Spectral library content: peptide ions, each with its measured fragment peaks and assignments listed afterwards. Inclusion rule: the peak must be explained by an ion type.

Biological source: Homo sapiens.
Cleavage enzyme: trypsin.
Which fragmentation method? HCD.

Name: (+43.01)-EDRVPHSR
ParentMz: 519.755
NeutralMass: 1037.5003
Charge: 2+
data:
  72.082: 5  # immonium V
  84.045: 4  # immonium E-18
  110.072: 6  # immonium H
  112.088: 6  # immonium R-17
  158.093: 4  # y1-17
  173.056: 6  # b1
  175.119: 39  # y1
  376.222: 49  # y6^2+
  389.187: 4  # b6^2+
  433.735: 90  # y7^2+
  444.187: 14  # b3
  496.262: 37  # y4
  510.753: 28  # precursor-18^2+
  511.247: 100  # precursor-17^2+
  543.253: 7  # b4
  595.332: 8  # y5
Conf.: fairly high, 85%